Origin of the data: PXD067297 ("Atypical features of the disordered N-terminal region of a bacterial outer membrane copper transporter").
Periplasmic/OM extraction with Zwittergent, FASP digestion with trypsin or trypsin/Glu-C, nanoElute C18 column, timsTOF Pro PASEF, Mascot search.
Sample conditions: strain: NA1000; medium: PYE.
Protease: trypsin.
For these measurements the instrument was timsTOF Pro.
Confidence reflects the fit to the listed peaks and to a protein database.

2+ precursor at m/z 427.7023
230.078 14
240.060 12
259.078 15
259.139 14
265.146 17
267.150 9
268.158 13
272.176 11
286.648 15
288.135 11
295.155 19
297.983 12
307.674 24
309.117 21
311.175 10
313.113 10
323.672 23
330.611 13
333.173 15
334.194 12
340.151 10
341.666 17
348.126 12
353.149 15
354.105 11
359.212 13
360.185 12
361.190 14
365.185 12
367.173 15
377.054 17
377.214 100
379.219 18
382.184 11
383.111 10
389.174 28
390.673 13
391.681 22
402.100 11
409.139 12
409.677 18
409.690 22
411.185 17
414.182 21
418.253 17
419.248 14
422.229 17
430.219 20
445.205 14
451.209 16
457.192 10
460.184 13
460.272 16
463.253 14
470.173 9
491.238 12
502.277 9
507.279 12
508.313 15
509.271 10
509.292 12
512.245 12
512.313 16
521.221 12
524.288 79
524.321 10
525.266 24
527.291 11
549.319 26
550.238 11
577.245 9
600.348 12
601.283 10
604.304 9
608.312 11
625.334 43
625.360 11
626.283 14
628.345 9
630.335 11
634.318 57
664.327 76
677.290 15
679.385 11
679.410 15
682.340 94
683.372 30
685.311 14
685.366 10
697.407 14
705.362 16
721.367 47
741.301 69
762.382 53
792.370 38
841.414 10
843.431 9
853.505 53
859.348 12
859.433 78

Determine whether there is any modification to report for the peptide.
Nope.

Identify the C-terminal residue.
R (arginine).

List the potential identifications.
DGGTFTTR, probability 0.98

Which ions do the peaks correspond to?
[(377.214, "y3+"), (524.288, "y4+"), (625.334, "y5+"), (682.340, "y6+"), (230.078, "b3+"), (259.139, "y2-NH3+"), (360.185, "y3-NH3+"), (608.312, "y5-NH3+"), (333.173, "y6-NH3++"), (721.367, "y7-H2O+"), (361.190, "y7-H2O++"), (313.113, "b4-H2O+"), (460.184, "b5-H2O+")]

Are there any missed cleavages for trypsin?
The peptide contains none.

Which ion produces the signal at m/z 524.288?
It is y4+ at m/z 524.288: the last 4 residues (FTTR), charge 1+.

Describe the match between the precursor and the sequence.
With a calculated m/z of 427.7038, the error comes to -3.4 ppm.

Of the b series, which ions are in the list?
b3.